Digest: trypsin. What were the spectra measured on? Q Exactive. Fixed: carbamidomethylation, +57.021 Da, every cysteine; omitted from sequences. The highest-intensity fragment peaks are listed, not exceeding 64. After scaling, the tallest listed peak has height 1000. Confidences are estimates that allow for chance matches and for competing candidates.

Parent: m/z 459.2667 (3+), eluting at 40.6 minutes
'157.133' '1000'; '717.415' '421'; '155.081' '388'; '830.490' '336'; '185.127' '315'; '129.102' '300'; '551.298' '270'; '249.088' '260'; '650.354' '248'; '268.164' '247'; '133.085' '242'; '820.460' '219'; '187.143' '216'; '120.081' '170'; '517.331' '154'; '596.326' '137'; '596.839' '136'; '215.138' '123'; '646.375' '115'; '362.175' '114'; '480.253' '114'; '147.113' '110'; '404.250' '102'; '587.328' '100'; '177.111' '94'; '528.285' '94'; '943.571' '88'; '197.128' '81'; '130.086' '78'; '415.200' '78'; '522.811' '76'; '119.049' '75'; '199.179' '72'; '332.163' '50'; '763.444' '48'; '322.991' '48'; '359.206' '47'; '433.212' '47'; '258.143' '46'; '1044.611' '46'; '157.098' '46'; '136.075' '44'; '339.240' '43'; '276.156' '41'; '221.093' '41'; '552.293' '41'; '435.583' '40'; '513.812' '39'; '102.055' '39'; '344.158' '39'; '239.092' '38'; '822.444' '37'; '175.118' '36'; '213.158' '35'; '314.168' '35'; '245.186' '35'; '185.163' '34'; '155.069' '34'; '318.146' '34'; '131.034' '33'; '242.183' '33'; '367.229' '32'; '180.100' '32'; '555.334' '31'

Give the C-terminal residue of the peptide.
Lysine, K.

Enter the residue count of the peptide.
Residues: 12.

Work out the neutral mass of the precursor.
1374.778 Da = 3 × (m/z − 1.00728).

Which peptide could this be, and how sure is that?
AIM(ox)TLLAELKEK
Certainty: firm

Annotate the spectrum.
y1 147.113, y2 276.156, y3 404.250, y4 517.331, y5 646.375, y6 717.415, y6²⁺ 359.206, y7 830.490, y8 943.571, y9 1044.611, y9²⁺ 522.811, y10²⁺ 596.326, y11³⁺ 435.583, b2 185.127, b3 332.163, b4 433.212, y1-H2O 129.102, y1-NH3 130.086, y2-H2O 258.143, y9-H2O²⁺ 513.812, y10-H2O²⁺ 587.328, b3-CH4SO 268.164, b4-H2O 415.200, b5-H2O 528.285, a2 157.133, TL-CO internal 187.143, TL-H2O internal 197.128, TL internal 215.138, M(ox)T-CO internal 221.093, LK internal 242.183, M(ox)T internal 249.088, LAE internal 314.168, E immonium 102.055